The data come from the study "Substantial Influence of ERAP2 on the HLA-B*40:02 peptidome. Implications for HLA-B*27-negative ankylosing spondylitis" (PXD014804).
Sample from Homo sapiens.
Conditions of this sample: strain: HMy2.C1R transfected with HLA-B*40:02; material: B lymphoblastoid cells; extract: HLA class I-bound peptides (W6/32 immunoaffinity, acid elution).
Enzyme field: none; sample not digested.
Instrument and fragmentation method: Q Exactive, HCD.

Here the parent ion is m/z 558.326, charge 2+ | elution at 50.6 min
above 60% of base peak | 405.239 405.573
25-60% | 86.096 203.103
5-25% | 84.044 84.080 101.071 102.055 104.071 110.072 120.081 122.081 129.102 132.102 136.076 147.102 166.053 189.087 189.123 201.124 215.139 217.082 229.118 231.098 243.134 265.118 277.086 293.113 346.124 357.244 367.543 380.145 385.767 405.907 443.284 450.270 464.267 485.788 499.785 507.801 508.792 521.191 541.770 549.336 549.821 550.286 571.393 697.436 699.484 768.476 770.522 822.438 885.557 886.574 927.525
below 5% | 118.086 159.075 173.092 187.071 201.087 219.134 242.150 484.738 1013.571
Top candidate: TEDAKRLIAV (firm, 99%)
PTMs: none
Formula: C48H86N14O16
Monoisotopic mass: 1114.6346 Da
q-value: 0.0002
Marked peaks:
  84.044 immonium E-H2O
  84.080 immonium K-NH3
  86.096 immonium L/I
  102.055 immonium E
  118.086 y1
  189.123 y2
  203.103 a2
  231.098 b2
  346.124 b3
  385.767 y7++
  443.284 y8++
  464.267 b8++
  499.785 b9++
  507.801 y9++
  571.393 y5
  699.484 y6
  770.522 y7
  885.557 y8
  927.525 b8